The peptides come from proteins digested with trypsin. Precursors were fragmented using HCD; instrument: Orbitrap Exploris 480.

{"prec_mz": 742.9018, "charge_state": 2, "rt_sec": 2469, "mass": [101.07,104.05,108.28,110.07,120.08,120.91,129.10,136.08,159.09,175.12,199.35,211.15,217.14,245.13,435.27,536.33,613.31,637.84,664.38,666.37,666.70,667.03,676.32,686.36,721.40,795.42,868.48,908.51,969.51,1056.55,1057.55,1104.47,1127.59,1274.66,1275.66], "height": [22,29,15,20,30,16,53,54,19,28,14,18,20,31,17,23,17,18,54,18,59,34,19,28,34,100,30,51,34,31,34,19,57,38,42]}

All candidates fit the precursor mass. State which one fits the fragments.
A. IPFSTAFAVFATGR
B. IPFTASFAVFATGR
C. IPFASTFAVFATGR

Selected: C, IPFASTFAVFATGR. Ion types: b and y; matched: 8 for A, 8 for B and 10 for C.

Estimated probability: 99%
Annotation: 120.08 imm. F, 175.12 y1, 211.15 b2, 637.84 y12^2, 686.36 y13^2, 721.40 y7, 868.48 y8, 969.51 y9, 1056.55 y10, 1057.55 y10 iso1, 1127.59 y11, 1274.66 y12, 1275.66 y12 iso1
Probably mixed in: WNIHSMYGDSQIMQTLFR, charge 3, m/z 743.02; its peaks: 435.27 y3, 664.38 y5, 795.42 y6, 908.51 y7